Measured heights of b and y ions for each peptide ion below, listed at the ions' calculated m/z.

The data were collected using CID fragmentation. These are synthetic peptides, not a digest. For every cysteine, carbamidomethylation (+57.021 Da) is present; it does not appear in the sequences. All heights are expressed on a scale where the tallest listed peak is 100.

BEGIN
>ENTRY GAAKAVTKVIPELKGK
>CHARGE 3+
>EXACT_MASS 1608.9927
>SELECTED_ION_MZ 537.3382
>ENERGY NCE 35
mass/charge      rel. int. [%]    assignment
--------------------------------------------------
200.103          3                b3
200.121          3                b5(2+)
204.134          5                y2
223.160          1                y4(2+)
287.682          1                y5(2+)
300.179          1                b7(2+)
328.198          2                b4
332.229          1                y3
336.208          16               y6(2+)
364.227          1                b8(2+)
392.750          7                y7(2+)
399.235          8                b5
413.761          15               b9(2+)
442.284          9                y8(2+)
445.313          6                y4
470.303          54               b10(2+)
498.303          12               b6
506.332          7                y9(2+)
556.856          4                y10(2+)
574.356          3                y5
583.351          5                b12(2+)
599.351          10               b7
606.390          6                y11(2+)
639.893          3                b13(2+)
641.908          13               y12(2+)
671.409          100              y6
703.940          20               b14(2+)
705.956          6                y13(2+)
727.446          15               b8
732.451          9                b15(2+)
741.474          25               y14(2+)
776.993          4                y15(2+)
784.493          14               y7
826.515          8                b9
883.561          5                y8
939.599          9                b10
1011.656         1                y9
1112.704         1                y10
1165.694         1                b12
1278.778         1                b13
END

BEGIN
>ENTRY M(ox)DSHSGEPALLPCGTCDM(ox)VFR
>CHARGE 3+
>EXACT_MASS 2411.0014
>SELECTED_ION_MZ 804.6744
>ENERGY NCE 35
mass/charge      rel. int. [%]    assignment
--------------------------------------------------
244.084          1                b4(2+)
263.070          1                b2
287.600          1                b5(2+)
316.111          1                b6(2+)
322.187          3                y2
342.163          1                y5(2+)
350.102          1                b3
421.256          2                y3
422.178          1                y6(2+)
429.158          2                b8(2+)
464.677          5                b9(2+)
487.161          1                b4
501.213          3                y8(2+)
521.219          31               b10(2+)
568.291          1                y4
574.193          2                b5
577.761          42               b11(2+)
581.228          2                y9(2+)
626.287          5                b12(2+)
629.754          100              y10(2+)
631.214          6                b6
683.318          6                y5
686.296          21               y11(2+)
706.303          7                b13(2+)
734.813          4                b14(2+)
742.838          7                y12(2+)
760.257          17               b7
778.357          7                y13(2+)
785.337          8                b15(2+)
826.883          5                y14(2+)
843.349          4                y6
865.353          3                b16(2+)
891.405          1                y15(2+)
919.915          2                y16(2+)
922.866          2                b17(2+)
928.346          10               b9
944.396          3                y7
963.431          3                y17(2+)
996.384          4                b18(2+)
1001.418         4                y8
1031.961         1                y18(2+)
1041.431         25               b10
1045.918         8                b19(2+)
1075.477         3                y19(2+)
1119.452         14               b20(2+)
1132.990         1                y20(2+)
1154.515         60               b11
1161.449         3                y9
1251.567         1                b12
1258.501         52               y10
1371.585         1                y11
1411.598         1                b13
1468.620         1                b14
1652.759         1                y14
END

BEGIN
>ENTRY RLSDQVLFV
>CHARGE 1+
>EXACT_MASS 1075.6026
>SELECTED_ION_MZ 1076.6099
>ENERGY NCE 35
mass/charge      rel. int. [%]    assignment
--------------------------------------------------
357.224          3                b3
472.251          100              b4
600.310          5                b5
699.378          6                b6
812.462          10               b7
920.509          1                y8
959.531          46               b8
END

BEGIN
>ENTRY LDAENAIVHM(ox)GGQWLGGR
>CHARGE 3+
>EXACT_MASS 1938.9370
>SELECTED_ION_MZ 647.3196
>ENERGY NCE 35
mass/charge      rel. int. [%]    assignment
--------------------------------------------------
229.118          8                b2
232.140          1                y2
289.162          7                y3
294.666          1                y5(2+)
300.155          4                b3
387.206          1                y7(2+)
402.246          7                y4
415.717          1                y8(2+)
429.198          4                b4
482.248          2                b9(2+)
489.235          1                y9(2+)
543.241          3                b5
555.766          2                b10(2+)
557.764          15               y10(2+)
584.277          1                b11(2+)
588.325          10               y5
607.298          34               y11(2+)
612.788          3                b12(2+)
614.278          6                b6
663.840          34               y12(2+)
676.817          7                b13(2+)
699.359          24               y13(2+)
716.384          2                y6
727.362          5                b7
756.380          49               y14(2+)
769.856          9                b14(2+)
773.405          2                y7
820.902          22               y15(2+)
826.398          13               b15(2+)
826.430          13               b8
830.427          3                y8
854.909          1                b16(2+)
856.420          100              y16(2+)
883.420          1                b17(2+)
913.934          30               y17(2+)
963.489          3                b9
977.462          2                y9
1110.525         1                b10
1114.521         1                y10
1167.546         1                b11
1213.589         1                y11
1224.568         1                b12
1326.674         1                y12
1352.626         1                b13
1538.706         1                b14
END

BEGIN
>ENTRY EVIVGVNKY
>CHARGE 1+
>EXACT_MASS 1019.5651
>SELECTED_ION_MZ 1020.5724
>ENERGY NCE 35
mass/charge      rel. int. [%]    assignment
--------------------------------------------------
310.176          4                y2
342.202          13               b3
424.219          41               y3
441.271          7                b4
498.292          64               b5
523.287          11               y4
580.309          93               y5
597.361          52               b6
679.377          100              y6
711.404          26               b7
792.461          62               y7
839.499          57               b8
891.530          17               y8
END

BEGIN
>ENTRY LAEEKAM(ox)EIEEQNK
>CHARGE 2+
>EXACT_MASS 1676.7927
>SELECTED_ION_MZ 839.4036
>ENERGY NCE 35
mass/charge      rel. int. [%]    assignment
--------------------------------------------------
261.156          6                y2
314.171          6                b3
389.214          11               y3
395.194          1                b7(2+)
443.214          24               b4
459.715          1                b8(2+)
516.258          2                b9(2+)
518.257          38               y4
554.253          2                y9(2+)
571.309          19               b5
580.779          8                b10(2+)
618.300          30               y10(2+)
642.346          38               b6
645.300          1                b11(2+)
647.299          59               y5
682.822          73               y11(2+)
709.329          6                b12(2+)
747.343          42               y12(2+)
760.384          36               y6
766.351          35               b13(2+)
782.862          29               y13(2+)
789.381          28               b7
889.426          30               y7
918.424          41               b8
1031.508         50               b9
1036.462         41               y8
1107.499         100              y9
1160.550         36               b10
1235.594         29               y10
1289.593         27               b11
1364.636         9                y11
1417.651         18               b12
1493.679         2                y12
1531.694         6                b13
1564.716         1                y13
END

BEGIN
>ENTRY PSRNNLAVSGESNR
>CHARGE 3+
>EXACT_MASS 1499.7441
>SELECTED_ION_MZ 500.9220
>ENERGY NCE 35
mass/charge      rel. int. [%]    assignment
--------------------------------------------------
145.085          1                y2(2+)
171.100          3                b3(2+)
175.119          6                y1
185.092          2                b2
188.601          1                y3(2+)
228.122          2                b4(2+)
253.122          1                y4(2+)
285.143          6                b5(2+)
289.162          3                y2
325.149          12               y6(2+)
341.685          22               b6(2+)
374.683          17               y7(2+)
376.194          12               y3
377.204          41               b7(2+)
410.201          4                y8(2+)
426.738          41               b8(2+)
455.236          7                b4
466.743          5                y9(2+)
470.254          44               b9(2+)
505.237          3                y4
523.765          1                y10(2+)
562.258          55               y5
563.286          22               b11(2+)
569.279          7                b5
580.786          5                y11(2+)
606.802          7                b12(2+)
649.290          100              y6
658.837          6                y12(2+)
663.823          5                b13(2+)
682.363          10               b6
748.358          41               y7
753.400          30               b7
819.396          12               y8
852.469          11               b8
932.480          1                y9
939.501          1                b9
996.522          1                b10
1125.565         1                b11
END

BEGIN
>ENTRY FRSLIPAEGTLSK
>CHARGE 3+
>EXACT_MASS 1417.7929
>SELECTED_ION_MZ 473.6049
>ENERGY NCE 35
mass/charge      rel. int. [%]    assignment
--------------------------------------------------
147.113          1                y1
174.118          1                y3(2+)
224.642          1                y4(2+)
234.145          1                y2
252.650          1                b4(2+)
253.153          1                y5(2+)
304.177          1                b2
309.192          7                b5(2+)
317.674          1                y6(2+)
347.229          1                y3
353.193          1                y7(2+)
357.719          5                b6(2+)
391.209          1                b3
393.237          9                b7(2+)
401.719          100              y8(2+)
448.277          1                y4
457.758          10               b8(2+)
458.261          10               y9(2+)
486.269          1                b9(2+)
504.293          4                b4
505.298          6                y5
536.793          1                b10(2+)
593.335          1                b11(2+)
617.377          43               b5
634.341          5                y6
636.370          1                y12(2+)
636.851          1                b12(2+)
705.378          2                y7
785.467          1                b7
802.430          10               y8
914.509          1                b8
971.531          1                b9
END

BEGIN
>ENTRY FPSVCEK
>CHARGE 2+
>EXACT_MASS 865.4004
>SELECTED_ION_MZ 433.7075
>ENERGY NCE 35
mass/charge      rel. int. [%]    assignment
--------------------------------------------------
147.113          1                y1
245.128          18               b2
268.131          1                y4(2+)
276.155          1                y2
311.647          1                y5(2+)
332.160          2                b3
360.173          100              y6(2+)
436.186          1                y3
535.254          5                y4
591.260          1                b5
622.286          54               y5
719.339          22               y6
720.302          12               b6
END

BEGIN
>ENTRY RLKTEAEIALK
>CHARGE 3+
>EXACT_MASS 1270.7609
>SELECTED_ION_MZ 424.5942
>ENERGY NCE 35
mass/charge      rel. int. [%]    assignment
--------------------------------------------------
147.113          41               y1
166.121          2                y3(2+)
199.647          3                b3(2+)
222.663          5                y4(2+)
250.171          11               b4(2+)
260.197          15               y2
270.192          22               b2
287.184          16               y5(2+)
314.692          17               b5(2+)
331.234          24               y3
350.211          14               b6(2+)
387.224          3                y7(2+)
398.287          100              b3
437.748          9                y8(2+)
444.318          38               y4
471.274          30               b8(2+)
499.335          12               b4
501.795          22               y9(2+)
506.793          76               b9(2+)
558.337          6                y10(2+)
563.335          45               b10(2+)
573.361          56               y5
628.378          12               b5
644.398          63               y6
699.415          5                b6
773.440          16               y7
828.457          4                b7
874.488          4                y8
941.541          6                b8
1012.579         12               b9
1125.663         1                b10
END

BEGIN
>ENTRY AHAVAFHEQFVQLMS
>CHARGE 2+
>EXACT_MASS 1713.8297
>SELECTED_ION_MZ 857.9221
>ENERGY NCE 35
mass/charge      rel. int. [%]    assignment
--------------------------------------------------
280.140          1                b3
350.174          1                y3
379.209          1                b4
432.212          1                b8(2+)
450.246          1                b5
478.233          3                y4
496.241          1                b9(2+)
569.775          1                b10(2+)
577.301          1                y5
597.314          1                b6
619.309          5                b11(2+)
633.303          1                y10(2+)
683.339          39               b12(2+)
718.356          1                y12(2+)
724.370          1                y6
734.373          1                b7
739.881          100              b13(2+)
805.401          63               b14(2+)
822.404          1                y14(2+)
863.416          1                b8
END